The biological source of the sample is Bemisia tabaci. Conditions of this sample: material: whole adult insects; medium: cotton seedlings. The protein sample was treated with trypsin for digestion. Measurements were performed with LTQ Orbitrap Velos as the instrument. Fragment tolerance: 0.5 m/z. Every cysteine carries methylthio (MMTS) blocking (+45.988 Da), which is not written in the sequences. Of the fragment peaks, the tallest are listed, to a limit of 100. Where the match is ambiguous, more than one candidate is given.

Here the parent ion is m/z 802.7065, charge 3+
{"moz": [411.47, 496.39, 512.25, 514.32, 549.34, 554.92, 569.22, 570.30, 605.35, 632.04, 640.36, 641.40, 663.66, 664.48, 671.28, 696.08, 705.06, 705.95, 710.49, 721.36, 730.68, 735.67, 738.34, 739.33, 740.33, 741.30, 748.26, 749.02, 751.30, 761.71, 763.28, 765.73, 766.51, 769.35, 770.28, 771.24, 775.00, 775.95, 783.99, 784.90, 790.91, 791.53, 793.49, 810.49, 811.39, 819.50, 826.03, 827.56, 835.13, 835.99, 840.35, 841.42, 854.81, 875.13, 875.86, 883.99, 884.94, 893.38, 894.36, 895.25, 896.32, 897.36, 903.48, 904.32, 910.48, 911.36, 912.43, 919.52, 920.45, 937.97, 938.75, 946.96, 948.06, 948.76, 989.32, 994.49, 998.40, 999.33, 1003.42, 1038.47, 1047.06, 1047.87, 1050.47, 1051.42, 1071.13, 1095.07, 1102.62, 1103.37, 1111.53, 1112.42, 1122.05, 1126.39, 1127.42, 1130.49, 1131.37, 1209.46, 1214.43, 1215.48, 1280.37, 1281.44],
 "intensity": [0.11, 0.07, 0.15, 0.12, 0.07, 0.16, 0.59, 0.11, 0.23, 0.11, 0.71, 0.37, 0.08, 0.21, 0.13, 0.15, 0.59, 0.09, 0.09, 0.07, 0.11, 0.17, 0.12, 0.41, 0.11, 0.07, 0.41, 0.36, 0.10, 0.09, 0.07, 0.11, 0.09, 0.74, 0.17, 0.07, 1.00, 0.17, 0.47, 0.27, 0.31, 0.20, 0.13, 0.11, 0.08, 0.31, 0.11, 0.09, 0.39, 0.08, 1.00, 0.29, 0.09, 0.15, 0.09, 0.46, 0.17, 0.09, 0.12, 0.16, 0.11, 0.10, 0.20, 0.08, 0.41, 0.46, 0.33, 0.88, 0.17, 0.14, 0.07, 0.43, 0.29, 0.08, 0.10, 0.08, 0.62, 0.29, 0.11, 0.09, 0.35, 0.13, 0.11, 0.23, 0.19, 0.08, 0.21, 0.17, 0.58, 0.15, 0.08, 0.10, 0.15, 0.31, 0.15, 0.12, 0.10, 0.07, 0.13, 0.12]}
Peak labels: {"512.25": "y4", "569.22": "y5", "640.36": "y6", "769.35": "y7", "840.35": "y8", "911.36": "y9", "998.40": "y10", "1126.39": "y11", "835.13": "y16^2", "903.48": "y17^2", "946.96": "y18^2", "1003.42": "y19^2", "1047.06": "y20^2", "1111.53": "y21^2", "514.32": "b5", "738.34": "b7", "1209.46": "b11", "605.35": "b11^2", "705.06": "b13^2", "748.26": "b14^2", "783.99": "b15^2", "819.50": "b16^2", "883.99": "b17^2", "919.52": "b18^2", "1130.49": "b22^2", "751.30": "y7-H2O", "893.38": "y9-H2O", "994.49": "y19-H2O^2", "810.49": "b16-H2O^2", "910.48": "b18-H2O^2", "894.36": "y9-NH3 or y17-H2O^2", "570.30": "y5 iso1", "641.40": "y6 iso1", "770.28": "y7 iso1", "841.42": "y8 iso1", "912.43": "y9 iso1", "999.33": "y10 iso1"}
Best candidate: AIESLSHPPCQAQSAAEAGTYTK, near certain, 99%
Elemental formula: C101H160N28O36S2; Monoisotopic mass: 2405.0991 Da; Precursor error: -0.6 ppm; Order not fixed by the main ion series: A1-I2, P8-Q11, T20-T22